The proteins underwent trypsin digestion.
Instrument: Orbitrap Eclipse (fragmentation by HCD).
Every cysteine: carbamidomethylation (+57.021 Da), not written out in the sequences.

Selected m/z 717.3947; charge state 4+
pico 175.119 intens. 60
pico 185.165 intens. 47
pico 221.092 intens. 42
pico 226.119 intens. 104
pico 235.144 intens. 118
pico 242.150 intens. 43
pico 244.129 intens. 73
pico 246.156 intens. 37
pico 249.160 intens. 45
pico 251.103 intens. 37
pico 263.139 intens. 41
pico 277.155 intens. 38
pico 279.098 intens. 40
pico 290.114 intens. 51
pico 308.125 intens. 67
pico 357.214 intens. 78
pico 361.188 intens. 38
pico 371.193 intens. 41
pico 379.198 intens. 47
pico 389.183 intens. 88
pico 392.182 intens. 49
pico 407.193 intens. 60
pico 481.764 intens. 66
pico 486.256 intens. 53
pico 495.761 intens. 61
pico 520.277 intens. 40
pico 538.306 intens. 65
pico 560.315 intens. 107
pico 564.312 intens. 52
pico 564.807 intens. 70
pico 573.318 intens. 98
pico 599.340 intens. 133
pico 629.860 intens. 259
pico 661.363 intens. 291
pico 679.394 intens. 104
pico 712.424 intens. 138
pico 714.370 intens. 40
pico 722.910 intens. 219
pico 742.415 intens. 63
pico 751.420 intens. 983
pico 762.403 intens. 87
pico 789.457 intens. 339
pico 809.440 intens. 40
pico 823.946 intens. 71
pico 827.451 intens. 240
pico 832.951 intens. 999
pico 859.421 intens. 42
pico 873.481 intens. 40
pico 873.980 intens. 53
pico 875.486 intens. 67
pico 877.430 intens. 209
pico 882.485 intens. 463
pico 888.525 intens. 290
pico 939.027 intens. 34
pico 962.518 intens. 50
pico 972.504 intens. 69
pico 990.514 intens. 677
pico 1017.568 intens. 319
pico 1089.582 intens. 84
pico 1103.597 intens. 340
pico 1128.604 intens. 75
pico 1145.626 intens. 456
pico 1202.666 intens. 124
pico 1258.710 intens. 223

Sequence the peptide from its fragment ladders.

Precursor: m/z 717.3947; charge: 4+; neutral mass: 2865.550 Da.

y series, read from the C-terminus, starting from water plus a proton (19.018):
y1 175.119: +156.101 = R
y2 246.156: +71.037 = A
y? 560.315: +314.159 = a gap that may be K + W (this step gives no order)
y? 661.363: +101.048 = T
y? 789.457: +128.094 = K
y? 888.525: +99.068 = V
y? 1017.568: +129.043 = E
y? 1145.626: +128.058 = Q
y? 1258.710: +113.084 = L/I
Last y ion to whole peptide (MH+): 1607.85 = unidentified residues

b ladder, read from the N-terminal end, beginning with a proton (1.007):
b? 357.214: +356.207 = unidentified residues
b? 486.256: +129.042 = E
b? 599.340: +113.084 = L/I
b? 712.424: +113.084 = L/I
b? 827.451: +115.027 = D
b? 990.514: +163.063 = Y
b? 1103.597: +113.083 = L/I
b? 1202.666: +99.069 = V

Given the precursor mass, the b ion at 1202.666 and the y ion at 1258.710 break bonds that are 406.19 apart: unidentified residues

Sequence with mass gaps: <356.207>ELLDYLV<406.19>LQEVKT<314.159>AR. I and L are not distinguished.

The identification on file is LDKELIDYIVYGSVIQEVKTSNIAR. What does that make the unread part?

LDK accounts for the 356.207 gap (calc. 356.206).
YGSV accounts for the 406.19 gap (calc. 406.185).
SNI accounts for the 314.159 gap (calc. 314.159).
Whole peptide: calculated 2865.549 Da, measured 2865.550.

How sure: 0.99
Annotated peaks:
175.119: y1 +R
246.156: y2 +A
560.315: y5 +SNI
661.363: y6 +T
789.457: y7 +K
888.525: y8 +V
1017.568: y9 +E
1145.626: y10 +Q
573.318: y10^2
1258.710: y11 +I
629.860: y11^2
679.394: y12^2 +V
722.910: y13^2 +S
751.420: y14^2 +G
832.951: y15^2 +Y
882.485: y16^2 +V
939.027: y17^2 +I
357.214: b3 +LDK
486.256: b4 +E
599.340: b5 +L
712.424: b6 +I
827.451: b7 +D
990.514: b8 +Y
495.761: b8^2
1103.597: b9 +I
1202.666: b10 +V
1128.604: y10-NH3
564.312: y10-H2O^2
564.807: y10-NH3^2
742.415: y14-H2O^2
823.946: y15-H2O^2
873.481: y16-H2O^2
873.980: y16-NH3^2
809.440: b7-H2O
972.504: b8-H2O
962.518: a8
221.092: int YG
235.144: int VY-CO
242.150: int IQ
244.129: int DK
249.160: int YI-CO
251.103: int DY-CO
263.139: int VY
277.155: int YI
279.098: int DY
290.114: int YGS-H2O
308.125: int YGS
371.193: int IQE
392.182: int IDY
407.193: int VYGS